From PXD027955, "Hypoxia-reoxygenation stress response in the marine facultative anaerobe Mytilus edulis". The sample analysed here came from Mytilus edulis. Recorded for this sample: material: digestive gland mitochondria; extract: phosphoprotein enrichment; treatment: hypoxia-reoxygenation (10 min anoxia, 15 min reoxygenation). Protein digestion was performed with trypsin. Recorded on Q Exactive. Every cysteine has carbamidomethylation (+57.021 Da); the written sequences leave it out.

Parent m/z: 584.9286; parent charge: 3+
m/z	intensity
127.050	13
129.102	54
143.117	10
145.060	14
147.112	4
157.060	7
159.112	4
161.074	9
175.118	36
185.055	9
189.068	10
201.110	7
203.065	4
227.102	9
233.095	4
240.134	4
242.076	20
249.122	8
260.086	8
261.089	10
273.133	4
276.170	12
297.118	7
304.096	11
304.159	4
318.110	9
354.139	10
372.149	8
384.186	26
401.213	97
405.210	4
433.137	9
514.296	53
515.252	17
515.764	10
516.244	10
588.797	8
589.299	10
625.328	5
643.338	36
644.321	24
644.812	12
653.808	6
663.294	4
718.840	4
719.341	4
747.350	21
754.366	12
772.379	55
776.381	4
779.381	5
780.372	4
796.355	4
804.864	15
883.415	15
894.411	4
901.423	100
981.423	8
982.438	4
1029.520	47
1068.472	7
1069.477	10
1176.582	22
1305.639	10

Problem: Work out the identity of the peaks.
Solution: 175.12 -> y1+ +R, 304.16 -> y2+ +E, 401.21 -> y3+ +P, 201.11 -> y3++, 514.30 -> y4+ +L, 643.34 -> y5+ +E, 772.38 -> y6+ +E, 901.42 -> y7+ +E, 1029.52 -> y8+ +K, 1176.58 -> y9+ +F, 588.80 -> y9++, 1305.64 -> y10+ +E, 718.84 -> y11++ +M, 747.35 -> y12++ +G, 804.86 -> y13++ +D, 145.06 -> b2+ +GS, 260.09 -> b3+ +D, 384.19 -> y3-NH3+, 625.33 -> y5-H2O+, 754.37 -> y6-H2O+, 883.42 -> y7-H2O+, 644.32 -> y10-H2O++, 644.81 -> y10-NH3++, 796.36 -> y13-NH3++, 127.05 -> b2-H2O+, 242.08 -> b3-H2O+, 161.07 -> GM-CO internal, 185.06 -> SD-H2O internal, 189.07 -> GM internal, 203.07 -> SD internal, 227.10 -> PE internal, 233.10 -> ME-CO internal, 261.09 -> ME internal, 276.17 -> FK internal, 304.10 -> DGM internal, 318.11 -> GME internal, 405.21 -> EFK internal, 433.14 -> DGME internal, 589.30 -> y9++ iso1, 719.34 -> y11++ iso1

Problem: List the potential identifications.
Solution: GSDGMEFKEEELPER
Estimated probability: 99%

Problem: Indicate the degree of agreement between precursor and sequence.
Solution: theoretical_mz=584.9297; error=-1.9 ppm.

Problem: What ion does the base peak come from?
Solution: Peak at m/z 901.423, assigned y7+: the last 7 residues (EEELPER), charge 1+.

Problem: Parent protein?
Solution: LIM zinc-binding domain-containing protein (MEDL_68102, A0A8S3VFX6), residues 409 to 423.

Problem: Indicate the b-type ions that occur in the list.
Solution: b2 and b3.